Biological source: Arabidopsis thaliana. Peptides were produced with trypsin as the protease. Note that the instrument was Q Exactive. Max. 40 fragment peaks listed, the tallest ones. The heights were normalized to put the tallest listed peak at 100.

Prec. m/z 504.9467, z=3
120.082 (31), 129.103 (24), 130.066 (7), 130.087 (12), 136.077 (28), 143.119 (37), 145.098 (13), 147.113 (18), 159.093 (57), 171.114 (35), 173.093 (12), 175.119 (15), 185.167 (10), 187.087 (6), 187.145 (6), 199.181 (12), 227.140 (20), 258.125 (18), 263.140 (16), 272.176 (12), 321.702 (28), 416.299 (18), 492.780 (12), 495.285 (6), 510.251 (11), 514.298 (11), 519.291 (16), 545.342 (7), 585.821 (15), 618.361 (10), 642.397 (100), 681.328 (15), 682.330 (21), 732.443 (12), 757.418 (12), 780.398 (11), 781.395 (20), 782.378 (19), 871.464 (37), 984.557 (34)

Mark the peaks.
y(1)+ 147.113; y(3)+ 416.299; y(4)+ 545.342; y(5)+ 642.397; y(5)++ 321.702; y(6)+ 757.418; y(7)+ 871.464; y(8)+ 984.557; y(8)++ 492.780; y(9)++ 585.821; b(2)+ 171.114; y(1)-H2O+ 129.103; y(1)-NH3+ 130.087; a(2)+ 143.119; int AT-CO 145.098; int AT 173.093; int AW 258.125; imm. W 159.093

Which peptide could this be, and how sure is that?
  VATAWLNDPEIRK, 99%

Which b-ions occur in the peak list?
b2.